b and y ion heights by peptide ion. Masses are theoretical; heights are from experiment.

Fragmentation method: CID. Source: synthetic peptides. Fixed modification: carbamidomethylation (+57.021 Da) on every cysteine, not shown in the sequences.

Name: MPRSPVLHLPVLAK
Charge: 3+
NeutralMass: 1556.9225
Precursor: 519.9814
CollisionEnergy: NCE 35
147.113 <1> y1;
215.655 <2> y4^2+;
218.150 <10> y2;
229.101 <2> b2;
285.147 <1> b5^2+;
320.723 <8> y6^2+;
331.234 <9> y3;
385.202 <2> b3;
389.253 <42> y7^2+;
391.223 <5> b7^2+;
430.302 <5> y4;
445.795 <54> y8^2+;
459.753 <100> b8^2+;
472.234 <5> b4;
495.329 <6> y9^2+;
527.355 <52> y5;
543.855 <3> y10^2+;
564.821 <7> b10^2+;
614.355 <21> b11^2+;
640.439 <55> y6;
665.422 <10> y12^2+;
668.355 <26> b6;
670.897 <39> b12^2+;
706.416 <42> b13^2+;
713.948 <10> y13^2+;
777.498 <26> y7;
781.439 <49> b7;
890.582 <2> y8;
918.498 <5> b8;
1031.582 <6> b9
END

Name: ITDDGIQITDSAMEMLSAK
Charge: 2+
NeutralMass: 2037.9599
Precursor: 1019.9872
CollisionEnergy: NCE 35
305.182 <4> y3;
418.266 <3> y4;
445.193 <4> b4;
484.233 <4> y9^2+;
502.214 <6> b5;
549.307 <7> y5;
615.298 <10> b6;
678.349 <8> y6;
712.842 <2> y13^2+;
743.357 <16> b7;
797.894 <1> y15^2+;
809.390 <12> y7;
855.408 <2> y16^2+;
856.441 <21> b8;
880.427 <10> y8;
912.921 <2> y17^2+;
957.489 <5> b9;
963.445 <6> y18^2+;
967.459 <16> y9;
1072.516 <6> b10;
1082.486 <27> y10;
1159.548 <4> b11;
1183.533 <100> y11;
1230.585 <4> b12;
1296.617 <46> y12;
1361.625 <4> b13;
1424.676 <57> y13;
1490.668 <4> b14;
1537.760 <4> y14;
1594.781 <8> y15;
1621.708 <3> b15;
1709.808 <1> y16;
1734.792 <4> b16;
1824.835 <1> y17;
1892.862 <1> b18
END

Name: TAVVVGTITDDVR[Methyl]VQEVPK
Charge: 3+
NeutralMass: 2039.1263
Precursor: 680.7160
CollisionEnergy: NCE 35
244.166 <1> y2;
272.160 <14> b3;
343.234 <5> y3;
371.229 <18> b4;
435.264 <5> y7^2+;
470.297 <18> b5;
472.277 <1> y4;
484.798 <6> y8^2+;
527.319 <5> b6;
542.311 <3> y9^2+;
599.825 <10> y10^2+;
600.335 <5> y5;
628.366 <4> b7;
650.349 <21> y11^2+;
671.372 <12> b13^2+;
706.891 <14> y12^2+;
720.906 <2> b14^2+;
741.451 <3> b8;
757.415 <13> y13^2+;
784.936 <1> b15^2+;
785.925 <70> y14^2+;
835.460 <100> y15^2+;
842.498 <3> b9;
849.457 <4> b16^2+;
869.520 <5> y7;
884.994 <90> y16^2+;
898.991 <4> b17^2+;
934.528 <51> y17^2+;
947.518 <2> b18^2+
END

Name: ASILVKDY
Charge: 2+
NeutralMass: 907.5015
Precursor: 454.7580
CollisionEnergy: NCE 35
159.076 <9> b2;
182.081 <9> y1;
262.639 <3> y4^2+;
272.160 <21> b3;
297.108 <21> y2;
364.221 <1> b7^2+;
375.723 <57> y6^2+;
385.245 <38> b4;
419.239 <3> y7^2+;
425.203 <35> y3;
484.313 <24> b5;
524.271 <100> y4;
612.408 <8> b6;
637.356 <98> y5;
727.435 <21> b7;
750.440 <32> y6;
837.472 <3> y7
END

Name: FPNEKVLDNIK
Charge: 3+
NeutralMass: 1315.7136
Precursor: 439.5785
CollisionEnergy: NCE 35
245.128 <4> b2;
301.679 <2> y5^2+;
351.213 <5> y6^2+;
358.192 <6> b6^2+;
374.240 <7> y3;
415.261 <5> y7^2+;
472.248 <4> b8^2+;
479.782 <2> y8^2+;
488.214 <2> b4;
489.267 <11> y4;
529.269 <1> b9^2+;
536.803 <31> y9^2+;
585.330 <100> y10^2+;
585.811 <68> b10^2+;
602.351 <18> y5;
616.309 <7> b5;
701.419 <5> y6;
715.377 <1> b6
END

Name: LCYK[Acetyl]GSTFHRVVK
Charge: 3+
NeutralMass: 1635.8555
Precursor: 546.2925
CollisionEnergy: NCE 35
246.181 <2> y2;
274.122 <8> b2;
515.793 <9> y9^2+;
600.846 <10> y10^2+;
607.291 <1> b4;
646.814 <1> b10^2+;
664.312 <1> b5;
682.378 <100> y11^2+;
696.348 <2> b11^2+;
745.882 <5> b12^2+;
751.344 <3> b6;
762.393 <34> y12^2+
END

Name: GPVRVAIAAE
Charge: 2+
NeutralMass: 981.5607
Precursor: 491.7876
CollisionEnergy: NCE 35
148.060 <19> y1;
219.098 <34> y2;
254.150 <1> b3;
290.135 <38> y3;
347.224 <3> b7^2+;
382.742 <14> b8^2+;
403.219 <26> y4;
410.251 <10> b4;
414.751 <1> y8^2+;
418.261 <93> b9^2+;
463.277 <5> y9^2+;
474.256 <16> y5;
509.319 <6> b5;
573.324 <3> y6;
580.357 <38> b6;
693.441 <100> b7;
729.425 <3> y7;
764.478 <63> b8;
828.494 <2> y8;
835.515 <64> b9
END

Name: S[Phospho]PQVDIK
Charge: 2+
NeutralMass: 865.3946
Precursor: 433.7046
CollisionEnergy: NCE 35
147.113 <25> y1;
260.197 <100> y2;
265.058 <11> b2;
301.679 <4> y5^2+;
350.205 <7> y6^2+;
375.224 <35> y3;
393.117 <7> b3;
474.292 <13> y4;
492.185 <19> b4;
602.351 <12> y5;
607.212 <36> b5;
699.404 <2> y6;
720.296 <10> b6
END

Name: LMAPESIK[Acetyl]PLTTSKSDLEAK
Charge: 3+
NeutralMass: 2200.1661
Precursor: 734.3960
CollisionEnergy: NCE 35
245.132 <6> b2;
316.169 <5> b3;
460.277 <1> y4;
596.825 <1> y11^2+;
629.296 <89> b6;
645.351 <5> y12^2+;
786.946 <4> y14^2+;
830.462 <8> y15^2+;
871.456 <2> b16^2+;
894.983 <3> y16^2+;
912.486 <1> b8;
943.509 <100> y17^2+;
979.028 <59> y18^2+;
992.519 <2> b18^2+;
1044.548 <4> y19^2+
END

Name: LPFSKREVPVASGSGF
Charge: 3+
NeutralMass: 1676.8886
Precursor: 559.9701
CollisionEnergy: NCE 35
166.086 <6> y1;
223.108 <10> y2;
310.140 <2> y3;
367.161 <1> y4;
454.193 <5> y5;
479.279 <9> b8^2+;
525.230 <4> y6;
577.340 <6> b10^2+;
612.859 <15> b11^2+;
656.375 <10> b12^2+;
684.885 <11> b13^2+;
721.352 <4> y8;
728.401 <48> b14^2+;
729.441 <51> b6;
734.383 <6> y14^2+;
756.912 <100> b15^2+;
782.910 <6> y15^2+
END